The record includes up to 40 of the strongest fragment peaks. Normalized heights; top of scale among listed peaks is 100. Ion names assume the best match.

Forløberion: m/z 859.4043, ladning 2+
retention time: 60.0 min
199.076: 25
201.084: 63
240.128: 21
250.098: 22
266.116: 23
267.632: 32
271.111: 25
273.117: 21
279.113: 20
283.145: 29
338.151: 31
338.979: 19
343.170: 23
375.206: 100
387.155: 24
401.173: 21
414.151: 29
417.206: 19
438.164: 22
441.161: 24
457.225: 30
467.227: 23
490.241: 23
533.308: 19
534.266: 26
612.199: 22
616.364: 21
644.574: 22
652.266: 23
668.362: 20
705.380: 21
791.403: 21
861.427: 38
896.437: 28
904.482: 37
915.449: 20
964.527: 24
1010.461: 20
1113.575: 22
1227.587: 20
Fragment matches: 375.206 [y3]; 490.241 [y4]; 791.403 [y7]; 904.482 [y8]; 201.084 [b2]; 1010.461 [b9-H2O]
Proposed sequence: EAFEEAHLTSLDPMK (90%)
Modifications: none; Formula: C75H116N18O26S; Monoisotopic mass: 1716.8029 Da; Explained intensity: 25%; Bond coverage: 5 of 14; Protein: Pyridoxine-5'-phosphate oxidase (Pnpo, O88794); Protein positions: 46-60; Protein's organism: Rattus norvegicus; Precursor neutral mass: 1716.794 Da; Order taken from the database: E1-A2, F3-H7, T9-L11, P13-K15

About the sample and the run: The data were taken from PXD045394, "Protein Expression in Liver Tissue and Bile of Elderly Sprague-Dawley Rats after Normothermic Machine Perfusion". Biological source: Rattus norvegicus. The study asks how donor age affects liver graft quality during normothermic ex vivo machine perfusion. Livers from 3- and 12-month-old rats were either perfused for 6 hours at 37 °C or kept in static cold storage as reference (6 per group). Liver tissue and bile after perfusion were analysed by label-free proteomics. Experimental condition: strain: Sprague-Dawley; material: liver tissue. Cleavage enzyme: trypsin. Analysis was carried out on impact II.